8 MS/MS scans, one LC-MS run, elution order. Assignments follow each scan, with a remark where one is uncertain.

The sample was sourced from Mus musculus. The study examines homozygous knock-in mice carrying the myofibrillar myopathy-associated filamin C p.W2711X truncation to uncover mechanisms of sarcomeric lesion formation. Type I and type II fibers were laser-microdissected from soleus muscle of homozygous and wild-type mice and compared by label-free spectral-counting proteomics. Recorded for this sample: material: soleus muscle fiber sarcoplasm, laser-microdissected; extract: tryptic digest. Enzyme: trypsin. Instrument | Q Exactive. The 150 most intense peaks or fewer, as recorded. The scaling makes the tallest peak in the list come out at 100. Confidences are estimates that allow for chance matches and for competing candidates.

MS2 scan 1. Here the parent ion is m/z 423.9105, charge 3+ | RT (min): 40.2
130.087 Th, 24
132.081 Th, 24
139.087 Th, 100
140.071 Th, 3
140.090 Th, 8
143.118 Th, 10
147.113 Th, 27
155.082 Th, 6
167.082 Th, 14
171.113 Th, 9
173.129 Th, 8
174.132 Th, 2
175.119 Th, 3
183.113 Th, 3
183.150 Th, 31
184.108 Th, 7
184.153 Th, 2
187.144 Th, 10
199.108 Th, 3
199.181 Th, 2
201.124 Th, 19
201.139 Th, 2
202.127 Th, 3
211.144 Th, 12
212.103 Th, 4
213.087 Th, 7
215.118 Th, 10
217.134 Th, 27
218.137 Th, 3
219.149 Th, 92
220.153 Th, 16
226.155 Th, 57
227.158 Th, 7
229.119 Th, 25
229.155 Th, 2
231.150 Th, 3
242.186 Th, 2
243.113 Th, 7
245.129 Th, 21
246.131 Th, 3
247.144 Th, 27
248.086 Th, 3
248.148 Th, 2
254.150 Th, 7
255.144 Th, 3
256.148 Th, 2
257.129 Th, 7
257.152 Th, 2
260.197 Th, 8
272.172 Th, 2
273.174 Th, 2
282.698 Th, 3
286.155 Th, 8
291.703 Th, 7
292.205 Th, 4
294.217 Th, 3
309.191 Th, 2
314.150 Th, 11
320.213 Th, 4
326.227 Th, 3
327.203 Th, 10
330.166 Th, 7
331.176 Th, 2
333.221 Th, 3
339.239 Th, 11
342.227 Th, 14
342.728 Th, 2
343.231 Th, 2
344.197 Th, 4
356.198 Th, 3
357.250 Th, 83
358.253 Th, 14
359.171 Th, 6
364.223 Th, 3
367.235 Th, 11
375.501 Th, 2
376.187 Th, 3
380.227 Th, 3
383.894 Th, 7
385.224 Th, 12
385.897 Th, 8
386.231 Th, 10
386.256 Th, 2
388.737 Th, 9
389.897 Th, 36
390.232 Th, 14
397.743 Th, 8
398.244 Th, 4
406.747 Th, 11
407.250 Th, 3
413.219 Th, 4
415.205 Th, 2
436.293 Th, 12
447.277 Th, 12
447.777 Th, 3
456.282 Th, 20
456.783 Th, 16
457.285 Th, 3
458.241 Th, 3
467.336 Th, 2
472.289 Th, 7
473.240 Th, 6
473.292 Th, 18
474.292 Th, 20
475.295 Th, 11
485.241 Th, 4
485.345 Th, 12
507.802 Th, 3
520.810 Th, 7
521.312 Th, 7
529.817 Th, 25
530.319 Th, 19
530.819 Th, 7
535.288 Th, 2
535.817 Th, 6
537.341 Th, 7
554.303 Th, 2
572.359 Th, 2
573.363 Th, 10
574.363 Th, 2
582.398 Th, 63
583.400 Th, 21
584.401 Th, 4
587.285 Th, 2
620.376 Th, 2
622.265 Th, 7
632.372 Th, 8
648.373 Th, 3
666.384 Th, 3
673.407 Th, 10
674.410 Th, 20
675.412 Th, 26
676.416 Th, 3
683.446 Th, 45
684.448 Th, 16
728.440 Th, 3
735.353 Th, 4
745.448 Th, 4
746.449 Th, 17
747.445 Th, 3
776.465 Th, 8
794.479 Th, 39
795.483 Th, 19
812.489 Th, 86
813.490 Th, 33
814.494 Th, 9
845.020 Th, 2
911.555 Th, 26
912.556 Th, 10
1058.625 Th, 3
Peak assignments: 147.11 = y1, 260.20 = y2, 357.25 = y3, 485.35 = y4, 582.40 = y5, 291.70 = y5++, 683.45 = y6, 342.23 = y6++, 812.49 = y7, 406.75 = y7++, 911.56 = y8, 456.28 = y8++, 1058.63 = y9, 529.82 = y9++, 385.90 = y10+++, 212.10 = b2, 359.17 = b3, 458.24 = b4, 587.29 = b5, 130.09 = y1-NH3, 242.19 = y2-H2O, 339.24 = y3-H2O, 467.34 = y4-H2O, 333.22 = y6-H2O++, 794.48 = y7-H2O, 397.74 = y7-H2O++, 447.28 = y8-H2O++, 520.81 = y9-H2O++, 184.11 = a2, 331.18 = a3, 309.19 = int(TPK-H2O), 327.20 = int(TPK), 330.17 = int(VET), 344.20 = int(PFV), 376.19 = int(FVE), 436.29 = int(PKPI), 473.24 = int(PFVE), 292.21 = y5++ isotope, 342.73 = y6++ isotope, 343.23 = y6++ 2nd isotope, 358.25 = y3 isotope, 386.23 = y10+++ isotope, 398.24 = y7-H2O++ isotope, 407.25 = y7++ isotope, 447.78 = y8-H2O++ isotope, 456.78 = y8++ isotope, 457.29 = y8++ 2nd isotope, 521.31 = y9-H2O++ isotope, 530.32 = y9++ isotope, 530.82 = y9++ 2nd isotope, 583.40 = y5 isotope, 584.40 = y5 2nd isotope, 684.45 = y6 isotope, 795.48 = y7-H2O isotope, 813.49 = y7 isotope, 814.49 = y7 2nd isotope, 912.56 = y8 isotope
Peptide: (+57.02)-GPFVETPKPIK
Estimated confidence: 0.70
Could also be: other 0.30

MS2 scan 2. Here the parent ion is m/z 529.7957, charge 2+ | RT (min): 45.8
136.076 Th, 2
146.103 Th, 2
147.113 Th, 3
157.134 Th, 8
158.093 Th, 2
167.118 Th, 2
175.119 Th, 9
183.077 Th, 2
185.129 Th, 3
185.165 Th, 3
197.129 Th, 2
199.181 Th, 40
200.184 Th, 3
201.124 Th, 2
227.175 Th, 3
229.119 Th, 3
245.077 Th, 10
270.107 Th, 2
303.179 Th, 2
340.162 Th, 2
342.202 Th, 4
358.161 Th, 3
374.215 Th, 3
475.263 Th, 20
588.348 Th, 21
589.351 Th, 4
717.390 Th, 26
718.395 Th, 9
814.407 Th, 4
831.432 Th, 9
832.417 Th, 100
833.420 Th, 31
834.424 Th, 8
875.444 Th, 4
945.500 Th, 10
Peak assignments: 175.12 = y1, 303.18 = y2, 374.22 = y3, 475.26 = y4, 588.35 = y5, 717.39 = y6, 832.42 = y7, 945.50 = y8, 227.18 = b2, 342.20 = b3, 158.09 = y1-NH3, 814.41 = y7-H2O, 199.18 = a2, 201.12 = int(IN(+0.98)-CO), 229.12 = int(IN(+0.98)), 245.08 = int(N(+0.98)E), 358.16 = int(IN(+0.98)E), 200.18 = a2 isotope, 589.35 = y5 isotope, 718.40 = y6 isotope, 833.42 = y7 isotope, 834.42 = y7 2nd isotope
Peptide: LIN(+0.98)ELTAQR
Estimated confidence: 0.99
Could also be: -
Mods: deamidation on N3; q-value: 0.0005; Residues whose order the peaks leave open: none

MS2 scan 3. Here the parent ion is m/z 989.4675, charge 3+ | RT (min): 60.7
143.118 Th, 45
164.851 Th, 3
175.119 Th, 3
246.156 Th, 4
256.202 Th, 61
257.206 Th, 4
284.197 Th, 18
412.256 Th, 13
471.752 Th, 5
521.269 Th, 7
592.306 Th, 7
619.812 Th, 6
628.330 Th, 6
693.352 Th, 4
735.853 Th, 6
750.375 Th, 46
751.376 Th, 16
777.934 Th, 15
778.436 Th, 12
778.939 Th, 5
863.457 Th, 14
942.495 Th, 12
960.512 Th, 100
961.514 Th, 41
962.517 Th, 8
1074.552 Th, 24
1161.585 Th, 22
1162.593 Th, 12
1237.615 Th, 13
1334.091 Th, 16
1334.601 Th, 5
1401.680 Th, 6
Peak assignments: 175.12 = y1, 246.16 = y2, 521.27 = y5, 592.31 = y6, 693.35 = y7, 750.38 = y8, 863.46 = y9, 960.51 = y10, 1074.55 = y11, 1161.59 = y12, 284.20 = b2, 412.26 = b3, 628.33 = b5, 1237.62 = b11, 942.50 = y10-H2O, 471.75 = y10-H2O++, 735.85 = b13-NH3++, 143.12 = a1, 256.20 = a2, 257.21 = a2 isotope, 751.38 = y8 isotope, 961.51 = y10 isotope, 962.52 = y10 2nd isotope, 1162.59 = y12 isotope
Peptide: (+57.02)-ILQTDLSHSGQYSC(+57.02)SASNPLGTASSTAR
Estimated confidence: 0.75
Could also be: other 0.25

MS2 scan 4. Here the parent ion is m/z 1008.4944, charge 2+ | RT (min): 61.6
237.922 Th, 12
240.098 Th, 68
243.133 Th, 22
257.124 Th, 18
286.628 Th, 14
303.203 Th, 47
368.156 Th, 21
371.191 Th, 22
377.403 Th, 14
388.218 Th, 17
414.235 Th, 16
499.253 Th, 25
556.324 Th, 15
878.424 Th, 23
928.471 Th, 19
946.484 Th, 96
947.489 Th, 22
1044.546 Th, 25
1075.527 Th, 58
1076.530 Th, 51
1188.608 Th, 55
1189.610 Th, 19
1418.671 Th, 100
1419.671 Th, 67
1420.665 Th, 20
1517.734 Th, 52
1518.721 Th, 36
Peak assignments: 303.20 = y2, 946.48 = y8, 1075.53 = y9, 1188.61 = y10, 1418.67 = y12, 1517.73 = y13, 243.13 = b2, 371.19 = b3, 499.25 = b4, 414.24 = y3-H2O, 928.47 = y8-H2O, 878.42 = y15-H2O++, 257.12 = int(QQ), 947.49 = y8 isotope, 1076.53 = y9 isotope, 1189.61 = y10 isotope, 1419.67 = y12 isotope, 1420.67 = y12 2nd isotope
Peptide: LEQQVDDLEGSLEQEK(+27.99)K
Estimated confidence: 0.85
Could also be: other 0.15
Mods: formylation on K16; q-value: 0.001; Residues whose order the peaks leave open: L1-E2, G10-E15, K16-K17

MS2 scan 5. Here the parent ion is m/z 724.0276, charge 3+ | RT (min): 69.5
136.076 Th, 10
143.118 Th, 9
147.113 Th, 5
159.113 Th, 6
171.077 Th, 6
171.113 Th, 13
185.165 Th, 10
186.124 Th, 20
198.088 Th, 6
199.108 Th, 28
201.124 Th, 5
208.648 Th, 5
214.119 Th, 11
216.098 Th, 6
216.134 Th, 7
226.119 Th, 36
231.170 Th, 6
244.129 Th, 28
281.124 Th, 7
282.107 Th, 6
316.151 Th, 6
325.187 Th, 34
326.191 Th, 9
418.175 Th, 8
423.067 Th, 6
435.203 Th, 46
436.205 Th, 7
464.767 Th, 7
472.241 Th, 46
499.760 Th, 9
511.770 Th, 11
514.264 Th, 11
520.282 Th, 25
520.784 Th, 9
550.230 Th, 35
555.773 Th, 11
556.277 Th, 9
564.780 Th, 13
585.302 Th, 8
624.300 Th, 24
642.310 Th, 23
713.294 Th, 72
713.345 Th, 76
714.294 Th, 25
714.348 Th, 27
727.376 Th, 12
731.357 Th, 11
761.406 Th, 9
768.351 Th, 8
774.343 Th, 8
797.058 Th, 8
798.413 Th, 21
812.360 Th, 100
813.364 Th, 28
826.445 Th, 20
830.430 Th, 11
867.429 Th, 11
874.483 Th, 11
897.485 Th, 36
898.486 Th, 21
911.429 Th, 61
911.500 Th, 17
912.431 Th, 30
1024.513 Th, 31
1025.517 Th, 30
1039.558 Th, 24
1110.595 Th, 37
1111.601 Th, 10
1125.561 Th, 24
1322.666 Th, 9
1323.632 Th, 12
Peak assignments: 147.11 = y1, 435.20 = y3, 550.23 = y4, 713.29 = y5, 812.36 = y6, 911.43 = y7, 1024.51 = y8, 1125.56 = y9, 244.13 = b2, 472.24 = b4, 731.36 = b7, 830.43 = b8, 418.18 = y3-NH3, 1323.63 = y11-NH3, 226.12 = b2-H2O, 325.19 = b3-H2O, 642.31 = b6-H2O, 713.35 = b7-H2O, 216.13 = a2, 143.12 = int(AV-CO), 171.11 = int(AV), 186.12 = int(VN-CO), 198.09 = int(NT-H2O), 214.12 = int(VN), 216.10 = int(NT), 316.15 = int(SVE), 136.08 = imm. Y, 326.19 = b3-H2O isotope, 436.21 = y3 isotope, 714.29 = y5 isotope, 714.35 = b7-H2O isotope, 813.36 = y6 isotope, 912.43 = y7 isotope, 1025.52 = y8 isotope
Peptide: (+57.02)-VSVESTAVNTTLVVYDC(+57.02)QK
Estimated confidence: 0.75
Could also be: other 0.25

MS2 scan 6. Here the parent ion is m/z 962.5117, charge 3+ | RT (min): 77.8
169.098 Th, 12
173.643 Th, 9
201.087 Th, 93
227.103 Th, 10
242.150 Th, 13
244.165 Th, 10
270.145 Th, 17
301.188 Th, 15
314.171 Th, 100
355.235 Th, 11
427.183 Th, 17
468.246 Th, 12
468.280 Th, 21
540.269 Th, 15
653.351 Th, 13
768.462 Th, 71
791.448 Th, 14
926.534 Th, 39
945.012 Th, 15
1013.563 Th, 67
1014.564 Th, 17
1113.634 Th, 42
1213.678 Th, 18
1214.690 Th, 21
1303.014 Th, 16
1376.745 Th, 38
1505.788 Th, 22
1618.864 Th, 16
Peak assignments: 244.17 = y2, 768.46 = y6, 926.53 = y8, 1013.56 = y9, 1213.68 = y11, 1376.75 = y12, 1505.79 = y13, 1618.86 = y14, 201.09 = b2, 314.17 = b3, 355.24 = y3-NH3, 169.10 = int(PA), 242.15 = int(IQ), 270.15 = int(PAT), 1014.56 = y9 isotope, 1214.69 = y11 isotope
Peptide: AELIQVTAGDPATLEYTVSGTPE(+57.02)LKPK
Estimated confidence: 0.20
Could also be: AELIQVTAGDPATLEYTVSGTPELK(+57.02)PK 0.10; other 0.70

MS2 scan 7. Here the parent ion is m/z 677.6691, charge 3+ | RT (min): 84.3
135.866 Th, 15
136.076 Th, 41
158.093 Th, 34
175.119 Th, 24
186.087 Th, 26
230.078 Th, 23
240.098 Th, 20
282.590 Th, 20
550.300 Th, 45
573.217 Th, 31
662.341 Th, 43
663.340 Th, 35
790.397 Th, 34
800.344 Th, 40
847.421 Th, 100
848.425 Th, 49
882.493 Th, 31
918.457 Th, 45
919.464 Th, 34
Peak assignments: 175.12 = y1, 662.34 = y5, 790.40 = y7, 847.42 = y8, 918.46 = y9, 186.09 = b2, 573.22 = b5, 800.34 = b7, 158.09 = a2, 663.34 = y5 isotope, 848.43 = y8 isotope, 919.46 = y9 isotope
Peptide: (+57.02)-GAEEEVQVTLAGGAPWGFR
Estimated confidence: 0.35
Could also be: other 0.65

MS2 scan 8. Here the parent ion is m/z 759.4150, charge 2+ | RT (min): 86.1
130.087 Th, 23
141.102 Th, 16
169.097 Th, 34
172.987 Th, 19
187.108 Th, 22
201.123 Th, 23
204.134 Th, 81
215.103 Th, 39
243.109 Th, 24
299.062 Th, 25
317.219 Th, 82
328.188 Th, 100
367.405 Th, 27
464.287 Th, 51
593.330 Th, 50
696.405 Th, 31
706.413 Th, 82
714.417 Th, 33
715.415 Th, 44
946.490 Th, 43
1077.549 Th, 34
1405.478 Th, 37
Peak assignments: nothing assigned
Peptide: not identified